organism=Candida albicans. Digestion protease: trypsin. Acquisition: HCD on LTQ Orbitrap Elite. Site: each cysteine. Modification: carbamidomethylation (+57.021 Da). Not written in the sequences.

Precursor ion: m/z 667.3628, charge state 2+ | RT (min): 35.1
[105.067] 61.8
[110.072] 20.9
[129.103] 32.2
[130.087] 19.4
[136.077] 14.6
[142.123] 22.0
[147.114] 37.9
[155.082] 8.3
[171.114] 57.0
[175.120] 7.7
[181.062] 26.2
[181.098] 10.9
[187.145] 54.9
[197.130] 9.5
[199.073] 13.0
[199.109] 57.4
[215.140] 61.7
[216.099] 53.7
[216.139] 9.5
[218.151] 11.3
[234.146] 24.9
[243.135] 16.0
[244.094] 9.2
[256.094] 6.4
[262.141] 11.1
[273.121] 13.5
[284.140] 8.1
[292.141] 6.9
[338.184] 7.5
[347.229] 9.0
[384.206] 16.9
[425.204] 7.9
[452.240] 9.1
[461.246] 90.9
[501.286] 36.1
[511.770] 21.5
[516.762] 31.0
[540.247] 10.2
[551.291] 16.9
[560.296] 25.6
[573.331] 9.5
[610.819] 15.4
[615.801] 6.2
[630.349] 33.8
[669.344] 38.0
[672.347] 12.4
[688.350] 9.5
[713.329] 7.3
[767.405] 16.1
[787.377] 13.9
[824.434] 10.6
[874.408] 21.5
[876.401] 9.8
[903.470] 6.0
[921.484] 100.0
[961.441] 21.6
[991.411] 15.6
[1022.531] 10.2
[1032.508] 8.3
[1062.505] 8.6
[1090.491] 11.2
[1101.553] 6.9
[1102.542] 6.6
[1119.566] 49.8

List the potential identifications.
1. ITPTPGHGPELSK (high, 99%)

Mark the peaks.
- y9, 921.48
- y9++, 461.25
- b2, 215.14
- int(TP), 199.11
- int(TP-CO), 171.11
- a2, 187.15
- y1, 147.11
- y6, 630.35
- y1-H2O, 129.10
- y11++, 560.30
- y2, 234.15
- y10++, 511.77
- immonium H, 110.07
- y1-NH3, 130.09
- y11-H2O++, 551.29
- y7++, 384.21
- y7, 767.41
- int(EL), 243.14
- y12++, 610.82
- int(TP-H2O), 181.10
- y8, 824.43
- y10, 1022.53
- y5, 573.33
- b2-H2O, 197.13
- y9-H2O++, 452.24
- y3, 347.23
- int(PG), 155.08
- int(PGH), 292.14
- y9-H2O, 903.47

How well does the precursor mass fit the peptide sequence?
Computed m/z 667.3592, giving +5.5 ppm error.

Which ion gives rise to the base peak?
Assignment for m/z 921.484: y9, i.e. the last 9 residues (PGHGPELSK), charge 1+.

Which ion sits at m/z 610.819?
That's y12++ at m/z 610.819, in other words the last 12 residues (TPTPGHGPELSK), charge 2+.